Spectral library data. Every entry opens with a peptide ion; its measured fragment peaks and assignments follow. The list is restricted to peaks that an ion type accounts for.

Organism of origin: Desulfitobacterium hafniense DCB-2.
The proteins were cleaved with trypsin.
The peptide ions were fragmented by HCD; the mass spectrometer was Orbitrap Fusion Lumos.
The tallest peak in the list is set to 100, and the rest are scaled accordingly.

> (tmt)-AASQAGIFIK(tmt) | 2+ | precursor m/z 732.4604
120.0820 6 Imm-F
200.1052 2 internal-QA
216.1003 3 internal-SQ
230.1728 100 whole tag
242.1527 3 internal-AGI
273.2156 29 a1
287.1383 3 internal-ASQ
301.2109 49 b1
318.1848 4 internal-GIF
344.1607 3 internal-SQAG
344.2538 16 a2
372.2491 36 b2
376.2805 58 y1
389.2230 3 internal-AGIF
431.2870 11 a3
441.2717 5 b3-H2O
459.2823 32 b3
489.3661 29 y2
559.3474 20 a4
569.3318 8 b4-H2O
587.3426 45 b4
630.3853 9 a5
636.4362 41 y3
658.3806 31 b5
687.4077 3 a6
698.3763 2 b6-NH3
715.4026 75 b6
723.4579 3 prec-H2O++
723.9506 3 prec-NH3++
749.5217 7 y4
800.4929 23 a7
806.5439 22 y5
828.4879 43 b7
877.5818 16 y6
947.5629 7 a8
975.5583 27 b8
988.6161 3 y7-NH3
1005.6425 3 y7
1088.6437 8 b9
1092.6750 8 y8
1163.7130 7 y9
Est. probability: 99%

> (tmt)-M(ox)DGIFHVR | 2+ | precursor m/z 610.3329
110.0723 21 Imm-H
112.0880 1 Imm-R-NH3
120.0819 4 Imm-F
158.0939 3 y1-NH3
175.1206 22 y1
230.1723 11 whole tag
257.1632 3 y2-NH3
274.1899 3 y2
384.2068 2 internal-FHV
394.2233 6 y3-NH3
411.2500 3 y3
428.2386 12 b2-CH4SO
455.2446 1 internal-GIFH
485.2604 6 b3-CH4SO
541.2928 2 y4-NH3
558.3191 3 y4
578.3323 100 prec-CH4SO++
598.3452 16 b4-CH4SO
662.3440 2 b4
711.3994 2 y6-NH3
728.4260 28 y6
745.4145 29 b5-CH4SO
809.4123 4 b5
826.4267 3 y7-NH3
843.4533 11 y7
882.4739 9 b6-CH4SO
Est. probability: 99%

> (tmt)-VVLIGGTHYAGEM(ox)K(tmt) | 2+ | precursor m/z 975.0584
110.0721 9 Imm-H
230.1720 91 whole tag
301.1318 5 internal-HY
301.2462 51 a1
329.2414 80 b1
376.2791 21 y1
400.3157 14 a2
428.3109 94 b2
459.3170 25 y2-CH4SO
503.8192 4 b8++
513.4016 9 a3
541.3958 100 b3
588.3602 6 y3-CH4SO
626.4858 11 a4
645.3827 34 y4-CH4SO
654.4808 37 b4
709.3800 4 y4
711.5019 16 b5
716.4200 40 y5-CH4SO
768.5248 13 b6
780.4182 8 y5
841.5773 10 a7
851.5629 6 b7-H2O
869.5721 25 b7
879.4842 40 y6-CH4SO
943.0582 70 prec-CH4SO++
943.4823 6 y6
978.6362 16 a8
988.6221 6 b8-H2O
1006.6321 22 b8
1016.5450 24 y7-CH4SO
1080.5459 4 y7
1117.5941 9 y8-CH4SO
1141.7014 16 a9
1169.6968 14 b9
1174.6154 15 y9-CH4SO
1231.6350 59 y10-CH4SO
1240.7314 9 b10
1295.6345 6 y10
1297.7570 10 b11
1344.7206 25 y11-CH4SO
1398.8033 7 a12
1426.7976 8 b12
1457.8052 15 y12-CH4SO
1556.8737 15 y13-CH4SO
Est. probability: 99%

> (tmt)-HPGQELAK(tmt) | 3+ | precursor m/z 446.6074
101.0719 11 Imm-Q
102.0560 5 Imm-E
110.0723 12 Imm-H
184.1199 8 b1++
230.1722 91 whole tag
261.1584 8 b3++
283.1425 17 internal-PGQ
325.1881 14 b4++
339.2379 29 a1
367.2331 100 b1
376.2799 42 y1
381.1969 4 b5-NH3++
389.7102 9 b5++
412.1860 6 internal-PGQE
430.2900 17 y2-NH3
521.3088 25 b3
560.4026 29 y3
621.3730 4 a4
649.3683 10 b4
671.4357 4 y4-H2O
689.4455 14 y4
778.4113 7 b5
857.5012 5 y6-NH3
874.5276 4 y6
Est. probability: 99%